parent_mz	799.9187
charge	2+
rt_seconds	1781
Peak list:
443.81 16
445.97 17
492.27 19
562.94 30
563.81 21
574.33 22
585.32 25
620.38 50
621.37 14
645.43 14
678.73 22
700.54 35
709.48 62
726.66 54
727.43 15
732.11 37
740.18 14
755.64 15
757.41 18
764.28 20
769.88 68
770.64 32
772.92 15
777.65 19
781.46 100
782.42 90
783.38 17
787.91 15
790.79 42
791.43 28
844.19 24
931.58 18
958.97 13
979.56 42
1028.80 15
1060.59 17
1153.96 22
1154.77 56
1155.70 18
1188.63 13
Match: HRVVQPTLEQTQY
Probability: 99%
PTMs: none
Molecular formula: C70H111N21O22
Calculated mass: 1597.8213 Da
Precursor mass error: +1.0 ppm
Intensity explained: 35%
Bond coverage: 8 of 12
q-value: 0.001
Organism: Homo sapiens
Precursor neutral mass: 1597.823 Da
Cleavage: one end was not made by the enzyme
Peak assignments:
m/z 781.46: y6
m/z 979.56: y8
m/z 492.27: b4
m/z 620.38: b5
m/z 931.58: b8
m/z 1060.59: b9
m/z 1188.63: b10
m/z 645.43: b11(2+)
m/z 709.48: b12(2+)
m/z 764.28: y6-NH3
m/z 790.79: p-H2O(2+)
m/z 621.37: b5 M+1

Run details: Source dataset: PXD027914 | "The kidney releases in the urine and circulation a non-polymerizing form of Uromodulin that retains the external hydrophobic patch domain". Source species: Homo sapiens. Conditions of this sample: method: Orbitrap Fusion Lumos, chymotrypsin digest, CID. The protease used was chymotrypsin. Ions fragmented via CID. Expect fragment mass errors of up to 0.5 m/z.